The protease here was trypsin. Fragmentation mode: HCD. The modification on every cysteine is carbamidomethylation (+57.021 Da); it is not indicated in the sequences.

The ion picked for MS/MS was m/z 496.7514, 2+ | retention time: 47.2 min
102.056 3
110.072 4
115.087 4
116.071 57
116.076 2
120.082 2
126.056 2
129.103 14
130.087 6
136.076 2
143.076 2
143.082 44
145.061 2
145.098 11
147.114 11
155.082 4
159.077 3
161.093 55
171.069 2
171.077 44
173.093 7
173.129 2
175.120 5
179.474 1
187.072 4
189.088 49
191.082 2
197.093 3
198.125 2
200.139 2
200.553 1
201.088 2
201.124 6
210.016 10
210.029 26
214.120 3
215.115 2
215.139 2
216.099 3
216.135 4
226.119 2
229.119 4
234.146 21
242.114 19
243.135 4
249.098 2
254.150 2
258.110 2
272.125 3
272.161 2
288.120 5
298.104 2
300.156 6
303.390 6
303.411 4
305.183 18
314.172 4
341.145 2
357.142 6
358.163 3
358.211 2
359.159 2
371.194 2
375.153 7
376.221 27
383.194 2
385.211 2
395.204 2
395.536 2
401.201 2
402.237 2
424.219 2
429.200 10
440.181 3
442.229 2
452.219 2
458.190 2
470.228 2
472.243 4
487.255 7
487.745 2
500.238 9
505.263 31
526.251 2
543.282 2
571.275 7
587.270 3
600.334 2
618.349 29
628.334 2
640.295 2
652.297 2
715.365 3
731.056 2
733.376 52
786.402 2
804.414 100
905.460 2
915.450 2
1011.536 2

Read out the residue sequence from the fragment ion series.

Precursor m/z = 496.7514, charge = 2+, neutral mass = 991.488 Da.

Reading the y ions from the C-terminus, with water plus a proton (19.018) as the start:
y1 147.114: +128.096 = K
y2 234.146: +87.032 = S
y3 305.183: +71.037 = A
y4 376.221: +71.038 = A
y5 505.263: +129.042 = E
y6 618.349: +113.086 = L/I
y7 733.376: +115.027 = D
y8 804.414: +71.038 = A
y9 905.460: +101.046 = T
Whole peptide (MH+) minus the last y ion: 87.04 = S

From a start of one proton (1.007), the b ions read from the N-terminal end:
b2 189.088: +188.081 = a gap consistent with G + M, or S + T
b ion 375.153: +186.065 = a gap consistent with W, or A + D, or E + G

Sequence matched: STADIEAASK (theoretical mass 991.482 Da). Note that the steps do not separate L from I.

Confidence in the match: 0.99
Peak annotations:
imm. E 102.06
internal-AA-CO 115.09
y1-H2O 129.10
y1-NH3 130.09
internal-AA 143.08
internal-TA-CO 145.10
y1 147.11
internal-TA-H2O 155.08
internal-AS 159.08
a2 161.09
b2-H2O 171.08
internal-TA 173.09
internal-AD 187.07
b2 189.09
internal-EA 201.09
internal-DI-CO 201.12
internal-IE-CO 215.14
y2-H2O 216.14
internal-DI 229.12
y2 234.15
b3-H2O 242.11
internal-IE 243.14
internal-EAA 272.13
internal-TAD 288.12
internal-ADI 300.16
y3 305.18
internal-IEA 314.17
b4-H2O 357.14
internal-DIE 358.16
y4-H2O 358.21
internal-EAAS 359.16
b4 375.15
y4 376.22
internal-IEAA 385.21
internal-TADI 401.20
internal-ADIE 429.20
b5-H2O 470.23
y5-H2O 487.26
precursor-H2O++ 487.75
y5 505.26
y6-H2O 600.33
y6 618.35
y7-H2O 715.37
y7 733.38
y8-H2O 786.40
y8 804.41
y9 905.46